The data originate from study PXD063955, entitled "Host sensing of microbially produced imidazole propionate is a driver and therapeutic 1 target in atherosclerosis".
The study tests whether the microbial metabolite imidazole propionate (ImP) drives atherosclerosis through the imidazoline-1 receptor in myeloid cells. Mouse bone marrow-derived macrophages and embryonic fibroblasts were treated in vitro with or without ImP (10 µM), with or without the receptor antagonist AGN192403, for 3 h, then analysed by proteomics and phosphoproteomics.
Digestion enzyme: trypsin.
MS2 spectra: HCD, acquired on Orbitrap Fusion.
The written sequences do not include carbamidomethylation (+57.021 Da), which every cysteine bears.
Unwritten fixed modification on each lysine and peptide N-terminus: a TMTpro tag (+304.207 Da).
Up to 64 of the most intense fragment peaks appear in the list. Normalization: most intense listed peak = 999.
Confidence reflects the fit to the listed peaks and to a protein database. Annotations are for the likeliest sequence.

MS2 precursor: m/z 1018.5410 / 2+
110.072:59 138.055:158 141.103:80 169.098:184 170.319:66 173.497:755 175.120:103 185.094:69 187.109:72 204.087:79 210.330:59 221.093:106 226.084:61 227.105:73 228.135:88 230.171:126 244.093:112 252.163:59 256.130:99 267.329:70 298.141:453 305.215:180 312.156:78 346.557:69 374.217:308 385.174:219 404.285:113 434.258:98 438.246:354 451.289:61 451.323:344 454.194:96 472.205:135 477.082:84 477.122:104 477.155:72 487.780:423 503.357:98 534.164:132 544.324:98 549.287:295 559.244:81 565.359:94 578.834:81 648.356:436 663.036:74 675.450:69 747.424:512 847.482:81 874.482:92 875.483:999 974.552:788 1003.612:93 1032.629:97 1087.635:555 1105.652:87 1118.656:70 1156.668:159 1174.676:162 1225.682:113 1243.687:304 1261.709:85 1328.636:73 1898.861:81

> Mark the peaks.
[(875.483, "b5"), (974.552, "b6"), (1087.635, "b7"), (747.424, "b4"), (298.141, "PAE internal"), (648.356, "b3"), (1243.687, "b9-H2O"), (549.287, "b2"), (385.174, "SPAE internal"), (305.215, "cleaved tag"), (1174.676, "b8"), (1156.668, "b8-H2O"), (472.205, "PAESS internal"), (256.130, "SPA internal"), (434.258, "b1"), (1261.709, "b9")]

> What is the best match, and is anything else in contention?
EDVVQVLSSPAESSSVV - 0.99